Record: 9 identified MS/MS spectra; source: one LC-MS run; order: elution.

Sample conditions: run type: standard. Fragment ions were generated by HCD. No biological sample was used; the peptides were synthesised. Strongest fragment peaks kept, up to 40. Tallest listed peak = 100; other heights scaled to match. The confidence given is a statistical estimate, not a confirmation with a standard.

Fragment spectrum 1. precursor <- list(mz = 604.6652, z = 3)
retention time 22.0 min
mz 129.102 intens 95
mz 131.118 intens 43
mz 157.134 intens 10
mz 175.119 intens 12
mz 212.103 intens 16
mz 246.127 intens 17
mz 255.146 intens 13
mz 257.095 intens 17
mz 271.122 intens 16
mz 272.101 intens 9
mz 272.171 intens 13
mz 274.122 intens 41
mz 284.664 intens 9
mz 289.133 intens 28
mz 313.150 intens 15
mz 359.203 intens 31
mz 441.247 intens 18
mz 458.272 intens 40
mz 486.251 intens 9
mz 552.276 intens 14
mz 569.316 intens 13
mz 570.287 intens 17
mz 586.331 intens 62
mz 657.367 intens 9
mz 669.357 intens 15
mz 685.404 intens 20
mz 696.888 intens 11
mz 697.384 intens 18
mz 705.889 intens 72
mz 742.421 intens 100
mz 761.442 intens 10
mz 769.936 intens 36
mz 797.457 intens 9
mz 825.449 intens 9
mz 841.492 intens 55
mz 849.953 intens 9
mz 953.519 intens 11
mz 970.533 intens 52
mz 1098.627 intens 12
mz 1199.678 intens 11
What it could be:
1. LC(cam)KPNTKEVGVQVSPR (almost certain)
Molecular formula: C77H134N24O24S | Calculated monoisotopic mass: 1810.9724 Da | Precursor neutral mass: 1810.974 Da
Peak labels:
  175.12 y(1)
  212.10 int PN
  246.13 a(2)
  255.15 y(2)-NH3
  272.17 y(2)
  274.12 b(2)
  284.66 y(5)-H2O(2+)
  289.13 int C(cam)K
  313.15 int PNT
  359.20 y(3)
  441.25 y(4)-NH3
  458.27 y(4)
  486.25 b(8)(2+)
  570.29 int PNTKE
  586.33 y(5)
  657.37 y(12)(2+)
  669.36 int PNTKEV
  685.40 y(6)
  696.89 y(13)-H2O(2+)
  705.89 y(13)(2+)
  742.42 y(7)
  769.94 y(14)(2+)
  841.49 y(8)
  849.95 y(15)(2+)
  970.53 y(9)
  1098.63 y(10)
  1199.68 y(11)

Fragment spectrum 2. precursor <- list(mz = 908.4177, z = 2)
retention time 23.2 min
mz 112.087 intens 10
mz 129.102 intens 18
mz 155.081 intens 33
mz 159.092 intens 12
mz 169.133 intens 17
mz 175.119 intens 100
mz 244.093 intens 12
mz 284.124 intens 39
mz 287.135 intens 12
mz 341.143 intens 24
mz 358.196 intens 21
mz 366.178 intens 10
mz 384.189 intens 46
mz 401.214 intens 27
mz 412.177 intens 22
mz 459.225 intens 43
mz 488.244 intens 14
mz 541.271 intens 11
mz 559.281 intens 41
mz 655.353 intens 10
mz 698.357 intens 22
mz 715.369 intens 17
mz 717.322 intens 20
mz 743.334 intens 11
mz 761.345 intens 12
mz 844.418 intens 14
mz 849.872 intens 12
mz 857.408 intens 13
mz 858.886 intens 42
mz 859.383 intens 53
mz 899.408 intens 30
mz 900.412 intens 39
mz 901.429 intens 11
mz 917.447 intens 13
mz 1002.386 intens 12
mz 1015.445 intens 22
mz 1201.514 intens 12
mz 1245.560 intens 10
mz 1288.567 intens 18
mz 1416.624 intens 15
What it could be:
1. VPGEGASWDSDRASPER (highly likely)
Molecular formula: C75H114N24O29 | Calculated monoisotopic mass: 1814.8184 Da | Precursor neutral mass: 1814.821 Da
Peak labels:
  112.09 immonium R-NH3
  155.08 int PG
  159.09 immonium W
  169.13 a(2)
  175.12 y(1)
  244.09 int GEG
  284.12 int PGE
  287.14 y(2)-NH3
  341.14 int PGEG
  384.19 y(3)-NH3
  401.21 y(3)
  459.23 y(8)(2+)
  488.24 y(4)
  541.27 y(5)-H2O
  559.28 y(5)
  698.36 y(6)-NH3
  717.32 y(13)(2+)
  849.87 y(16)-H2O(2+)
  858.89 y(16)(2+)
  859.38 y(16)(2+) M+1
  899.41 parent-H2O(2+)
  900.41 y(8)-NH3
  917.45 y(8)
  1015.45 y(9)-NH3
  1201.51 y(10)-NH3
  1288.57 y(11)-NH3
  1416.62 y(13)-NH3

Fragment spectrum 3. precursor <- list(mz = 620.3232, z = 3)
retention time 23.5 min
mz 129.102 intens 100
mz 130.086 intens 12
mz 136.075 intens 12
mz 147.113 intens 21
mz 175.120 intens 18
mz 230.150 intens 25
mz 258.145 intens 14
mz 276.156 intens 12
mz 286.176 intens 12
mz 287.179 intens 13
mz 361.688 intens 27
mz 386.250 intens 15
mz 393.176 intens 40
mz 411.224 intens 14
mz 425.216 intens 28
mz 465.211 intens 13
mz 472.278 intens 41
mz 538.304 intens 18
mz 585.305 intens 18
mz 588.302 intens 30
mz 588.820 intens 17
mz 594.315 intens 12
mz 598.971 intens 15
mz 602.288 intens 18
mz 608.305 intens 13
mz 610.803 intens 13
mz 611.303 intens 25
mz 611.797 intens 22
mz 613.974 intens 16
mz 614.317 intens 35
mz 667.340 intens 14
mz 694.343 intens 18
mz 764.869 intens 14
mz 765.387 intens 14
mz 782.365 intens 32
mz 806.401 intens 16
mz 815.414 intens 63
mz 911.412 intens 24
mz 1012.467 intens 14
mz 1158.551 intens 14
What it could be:
1. TKTYVQEHSVVDPVEK (highly likely)
Molecular formula: C82H131N21O28 | Calculated monoisotopic mass: 1857.9472 Da | Precursor neutral mass: 1857.948 Da
Peak labels:
  129.10 y(1)-H2O
  130.09 y(1)-NH3
  136.08 immonium Y
  147.11 y(1)
  230.15 b(2)
  258.15 y(2)-H2O
  276.16 y(2)
  286.18 int SVV
  411.22 int VVDP
  472.28 y(4)
  614.32 parent-H2O(3+)
  694.34 b(12)(2+)
  806.40 y(14)-H2O(2+)
  815.41 y(14)(2+)

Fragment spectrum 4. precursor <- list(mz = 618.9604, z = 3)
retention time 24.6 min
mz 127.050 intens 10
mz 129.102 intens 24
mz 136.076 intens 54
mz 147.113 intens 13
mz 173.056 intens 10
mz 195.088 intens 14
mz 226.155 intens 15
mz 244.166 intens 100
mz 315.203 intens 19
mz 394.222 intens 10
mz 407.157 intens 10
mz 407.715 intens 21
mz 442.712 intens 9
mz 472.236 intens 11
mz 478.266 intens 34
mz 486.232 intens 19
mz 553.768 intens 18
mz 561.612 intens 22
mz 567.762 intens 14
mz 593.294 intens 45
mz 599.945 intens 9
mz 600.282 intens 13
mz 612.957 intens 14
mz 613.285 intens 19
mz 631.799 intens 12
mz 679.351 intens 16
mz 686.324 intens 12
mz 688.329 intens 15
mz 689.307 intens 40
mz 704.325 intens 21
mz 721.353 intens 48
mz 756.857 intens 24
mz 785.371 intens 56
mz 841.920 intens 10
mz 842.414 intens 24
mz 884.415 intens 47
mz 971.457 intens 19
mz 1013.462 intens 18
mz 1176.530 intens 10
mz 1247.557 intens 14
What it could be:
1. GDIGHKAYEYQDYAPK (almost certain)
Molecular formula: C84H119N21O27 | Calculated monoisotopic mass: 1853.8584 Da | Precursor neutral mass: 1853.859 Da
Peak labels:
  129.10 y(1)-H2O
  136.08 immonium Y
  147.11 y(1)
  173.06 b(2)
  195.09 int GH
  226.16 y(2)-H2O
  244.17 y(2)
  315.20 y(3)
  394.22 int GHKA
  407.16 int YQD
  442.71 y(7)(2+)
  478.27 y(4)
  486.23 b(9)(2+)
  561.61 y(14)(3+)
  567.76 b(10)(2+)
  593.29 y(5)
  612.96 parent-H2O(3+)
  613.29 parent-NH3(3+)
  631.80 b(11)(2+)
  679.35 b(7)
  688.33 y(11)(2+)
  689.31 b(12)(2+)
  704.33 y(6)-NH3
  721.35 y(6)
  756.86 y(12)(2+)
  785.37 y(13)(2+)
  841.92 y(14)(2+)
  842.41 b(8)
  884.42 y(7)
  971.46 b(9)
  1013.46 y(8)
  1176.53 y(9)
  1247.56 y(10)

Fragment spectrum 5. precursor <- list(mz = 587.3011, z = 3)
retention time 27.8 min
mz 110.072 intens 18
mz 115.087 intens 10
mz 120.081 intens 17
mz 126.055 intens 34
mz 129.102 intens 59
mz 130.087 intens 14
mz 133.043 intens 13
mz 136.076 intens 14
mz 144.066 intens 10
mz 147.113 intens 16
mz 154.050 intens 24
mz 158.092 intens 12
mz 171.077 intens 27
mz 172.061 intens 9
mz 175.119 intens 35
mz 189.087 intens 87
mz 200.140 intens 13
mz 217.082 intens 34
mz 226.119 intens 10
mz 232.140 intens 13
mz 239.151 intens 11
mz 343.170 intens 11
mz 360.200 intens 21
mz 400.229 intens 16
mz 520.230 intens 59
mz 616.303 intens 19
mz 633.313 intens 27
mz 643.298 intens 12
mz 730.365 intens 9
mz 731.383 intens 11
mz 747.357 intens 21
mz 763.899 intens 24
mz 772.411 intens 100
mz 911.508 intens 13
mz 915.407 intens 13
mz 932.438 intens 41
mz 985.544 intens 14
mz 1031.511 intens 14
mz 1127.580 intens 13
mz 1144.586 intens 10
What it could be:
1. SEGSVRLVGGANLC(cam)QGR (almost certain)
Molecular formula: C70H122N26O25S | Calculated monoisotopic mass: 1758.8795 Da | Precursor neutral mass: 1758.881 Da
Peak labels:
  133.04 immonium C(cam)
  158.09 y(1)-NH3
  175.12 y(1)
  189.09 a(2)
  217.08 b(2)
  232.14 y(2)
  343.17 y(3)-NH3
  360.20 y(3)
  400.23 int GSVR
  520.23 y(4)
  616.30 b(6)
  633.31 y(5)
  747.36 y(6)
  763.90 y(15)-NH3(2+)
  772.41 y(15)(2+)
  915.41 y(9)-NH3
  932.44 y(9)
  1031.51 y(10)
  1127.58 b(12)
  1144.59 y(11)

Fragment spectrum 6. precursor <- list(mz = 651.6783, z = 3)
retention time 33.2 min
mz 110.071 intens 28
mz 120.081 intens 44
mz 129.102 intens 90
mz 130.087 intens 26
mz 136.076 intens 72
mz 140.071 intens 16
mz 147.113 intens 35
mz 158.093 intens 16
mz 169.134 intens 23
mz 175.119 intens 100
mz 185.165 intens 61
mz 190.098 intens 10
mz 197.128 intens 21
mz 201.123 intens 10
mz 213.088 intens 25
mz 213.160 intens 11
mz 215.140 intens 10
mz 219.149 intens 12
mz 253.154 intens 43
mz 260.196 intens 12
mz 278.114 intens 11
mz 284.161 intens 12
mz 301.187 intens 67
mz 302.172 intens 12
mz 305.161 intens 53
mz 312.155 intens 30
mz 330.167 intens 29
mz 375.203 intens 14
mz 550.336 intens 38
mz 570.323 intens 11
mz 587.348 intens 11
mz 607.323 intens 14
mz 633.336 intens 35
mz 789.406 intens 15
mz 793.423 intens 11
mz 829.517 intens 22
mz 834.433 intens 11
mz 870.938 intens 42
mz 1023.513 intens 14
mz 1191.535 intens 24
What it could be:
1. LVYNNGLRTEQDLYVR (highly likely)
Molecular formula: C86H137N25O27 | Calculated monoisotopic mass: 1952.0116 Da | Precursor neutral mass: 1952.013 Da
Peak labels:
  136.08 immonium Y
  158.09 y(1)-NH3
  175.12 y(1)
  185.17 a(2)
  213.16 b(2)
  550.34 y(4)
  789.41 y(13)(2+)
  793.42 y(6)
  870.94 y(14)(2+)
  1023.51 y(8)

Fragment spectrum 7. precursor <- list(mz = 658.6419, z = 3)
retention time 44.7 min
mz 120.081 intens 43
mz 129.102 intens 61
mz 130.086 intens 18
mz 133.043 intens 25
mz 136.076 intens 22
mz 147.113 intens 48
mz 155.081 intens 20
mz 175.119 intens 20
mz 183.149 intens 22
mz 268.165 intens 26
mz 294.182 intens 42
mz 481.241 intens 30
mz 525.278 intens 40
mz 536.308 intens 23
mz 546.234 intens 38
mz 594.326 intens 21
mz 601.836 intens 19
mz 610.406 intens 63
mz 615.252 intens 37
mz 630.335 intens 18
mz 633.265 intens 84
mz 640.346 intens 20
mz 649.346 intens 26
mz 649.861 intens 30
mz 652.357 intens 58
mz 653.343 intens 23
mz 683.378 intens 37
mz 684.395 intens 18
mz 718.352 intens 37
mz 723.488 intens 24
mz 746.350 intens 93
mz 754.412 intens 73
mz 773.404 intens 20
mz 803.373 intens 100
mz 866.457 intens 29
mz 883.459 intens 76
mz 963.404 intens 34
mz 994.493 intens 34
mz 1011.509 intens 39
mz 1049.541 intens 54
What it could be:
1. REEMSLGC(cam)QEAFEIFK (almost certain)
Molecular formula: C85H132N22O28S2 | Calculated monoisotopic mass: 1972.9023 Da | Precursor neutral mass: 1972.904 Da
Peak labels:
  120.08 immonium F
  129.10 y(1)-H2O
  130.09 y(1)-NH3
  133.04 immonium C(cam)
  147.11 y(1)
  294.18 y(2)
  536.31 y(4)
  546.23 b(4)
  615.25 b(5)-H2O
  633.27 b(5)
  683.38 y(5)
  718.35 a(6)
  746.35 b(6)
  754.41 y(6)
  803.37 b(7)
  883.46 y(7)
  963.40 b(8)
  994.49 y(8)-NH3
  1011.51 y(8)

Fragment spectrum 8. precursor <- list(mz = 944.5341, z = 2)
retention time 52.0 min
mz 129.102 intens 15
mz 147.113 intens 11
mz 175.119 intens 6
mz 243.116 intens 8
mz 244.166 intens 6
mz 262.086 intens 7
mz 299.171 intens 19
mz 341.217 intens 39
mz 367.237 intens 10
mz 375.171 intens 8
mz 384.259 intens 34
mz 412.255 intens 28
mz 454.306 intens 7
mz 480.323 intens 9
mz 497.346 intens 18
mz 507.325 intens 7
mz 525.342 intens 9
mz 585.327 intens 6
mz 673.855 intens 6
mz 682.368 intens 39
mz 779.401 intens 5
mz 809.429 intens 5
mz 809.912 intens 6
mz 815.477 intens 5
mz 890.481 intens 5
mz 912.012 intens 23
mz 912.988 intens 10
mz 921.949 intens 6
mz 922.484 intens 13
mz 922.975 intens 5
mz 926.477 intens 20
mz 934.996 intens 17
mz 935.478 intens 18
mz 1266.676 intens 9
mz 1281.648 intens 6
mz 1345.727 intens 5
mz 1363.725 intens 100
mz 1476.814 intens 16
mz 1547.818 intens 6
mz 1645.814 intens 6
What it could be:
1. AGLGILPPLNDIEFKYK (highly likely)
Molecular formula: C90H142N20O24 | Calculated monoisotopic mass: 1887.0506 Da | Precursor neutral mass: 1887.054 Da
Peak labels:
  129.10 y(1)-H2O
  147.11 y(1)
  299.17 b(4)
  341.22 int GLGI
  384.26 a(5)
  412.26 b(5)
  497.35 a(6)
  507.33 b(6)-H2O
  525.34 b(6)
  673.86 y(11)-NH3(2+)
  682.37 y(11)(2+)
  1266.68 y(10)
  1345.73 y(11)-H2O
  1363.73 y(11)
  1476.81 y(12)

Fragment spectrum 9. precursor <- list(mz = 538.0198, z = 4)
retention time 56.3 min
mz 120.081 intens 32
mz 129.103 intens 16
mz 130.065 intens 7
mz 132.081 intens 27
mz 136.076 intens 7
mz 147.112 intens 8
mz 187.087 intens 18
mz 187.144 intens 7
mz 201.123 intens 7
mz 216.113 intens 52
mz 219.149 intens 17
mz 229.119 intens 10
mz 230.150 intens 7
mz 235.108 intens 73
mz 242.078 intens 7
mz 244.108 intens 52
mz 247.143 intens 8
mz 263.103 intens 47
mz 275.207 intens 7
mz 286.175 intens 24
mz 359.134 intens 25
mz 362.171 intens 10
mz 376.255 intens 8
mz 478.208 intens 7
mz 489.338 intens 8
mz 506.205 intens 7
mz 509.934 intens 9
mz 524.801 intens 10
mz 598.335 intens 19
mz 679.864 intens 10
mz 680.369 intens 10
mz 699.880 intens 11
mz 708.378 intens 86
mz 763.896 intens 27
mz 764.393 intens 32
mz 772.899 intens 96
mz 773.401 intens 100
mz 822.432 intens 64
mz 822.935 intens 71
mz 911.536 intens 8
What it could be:
1. GWDFVEGYFHQFFLTKK (almost certain)
Molecular formula: C107H141N23O25 | Calculated monoisotopic mass: 2148.0469 Da | Precursor neutral mass: 2148.050 Da
Peak labels:
  120.08 immonium F
  129.10 y(1)-H2O
  136.08 immonium Y
  147.11 y(1)
  201.12 int VE-CO
  216.11 a(2)
  219.15 int FV-CO
  229.12 int VE
  230.15 int TK
  235.11 int DF-CO
  244.11 b(2)
  247.14 int FV
  263.10 int DF
  275.21 y(2)
  359.13 b(3)
  362.17 int DFV
  376.26 y(3)
  478.21 a(4)
  489.34 y(4)
  506.21 b(4)
  524.80 y(8)(2+)
  598.34 y(9)(2+)
  679.86 y(10)(2+)
  680.37 y(10)(2+) M+1
  708.38 y(11)(2+)
  763.90 y(12)-H2O(2+)
  764.39 y(12)-NH3(2+)
  772.90 y(12)(2+)
  773.40 y(12)(2+) M+1
  822.43 y(13)(2+)
  822.94 y(13)(2+) M+1
  911.54 y(7)